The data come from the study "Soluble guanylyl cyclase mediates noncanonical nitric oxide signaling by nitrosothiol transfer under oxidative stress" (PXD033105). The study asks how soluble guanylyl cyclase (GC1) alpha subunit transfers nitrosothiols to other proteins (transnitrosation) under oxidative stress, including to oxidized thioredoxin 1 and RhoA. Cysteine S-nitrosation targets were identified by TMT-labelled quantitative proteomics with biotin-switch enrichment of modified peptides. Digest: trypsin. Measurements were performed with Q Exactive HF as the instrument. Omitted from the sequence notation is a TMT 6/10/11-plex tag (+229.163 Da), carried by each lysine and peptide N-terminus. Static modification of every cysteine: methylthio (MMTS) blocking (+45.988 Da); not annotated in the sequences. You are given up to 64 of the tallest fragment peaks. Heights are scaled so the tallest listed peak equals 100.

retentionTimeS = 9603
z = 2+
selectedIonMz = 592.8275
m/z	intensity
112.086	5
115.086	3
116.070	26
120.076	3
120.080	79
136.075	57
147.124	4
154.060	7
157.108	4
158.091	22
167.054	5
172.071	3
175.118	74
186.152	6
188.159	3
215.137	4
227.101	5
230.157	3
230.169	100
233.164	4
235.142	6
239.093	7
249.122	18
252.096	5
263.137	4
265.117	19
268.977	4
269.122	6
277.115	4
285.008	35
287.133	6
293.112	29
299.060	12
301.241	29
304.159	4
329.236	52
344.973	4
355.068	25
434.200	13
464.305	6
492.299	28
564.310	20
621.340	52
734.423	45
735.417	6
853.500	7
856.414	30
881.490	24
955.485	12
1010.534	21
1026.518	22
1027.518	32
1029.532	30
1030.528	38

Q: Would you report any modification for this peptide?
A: No, there is none to report.

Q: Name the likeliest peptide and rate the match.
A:
1. VYELFER, 99%

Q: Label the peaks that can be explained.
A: 230.17 cleaved tag, 120.08 imm F, 175.12 y1, 136.08 imm Y, 329.24 b1, 621.34 b3, 734.42 b4, 856.41 y6, 301.24 a1, 293.11 YE internal, 492.30 b2, 881.49 b5, 158.09 y1-NH3, 1010.53 b6, 564.31 y4, 265.12 YE-CO internal, 249.12 FE-CO internal, 434.20 y3-NH3, 853.50 a5, 464.31 a2, 287.13 y2-NH3, 112.09 imm R-NH3, 304.16 y2, 277.12 FE internal, 157.11 y1-H2O

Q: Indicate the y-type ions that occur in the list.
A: y1, y2, y4 and y6.

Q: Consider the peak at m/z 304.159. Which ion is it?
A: m/z 304.159 is assigned as y2, that is, the last 2 residues (ER), charge 1+.

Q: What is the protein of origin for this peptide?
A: Spliceosome associated factor 3, U4/U6 recycling protein (Sart3, Q9JLI8, Mus musculus), residues 170 to 176; the same sequence is also encoded elsewhere (other genes: 1).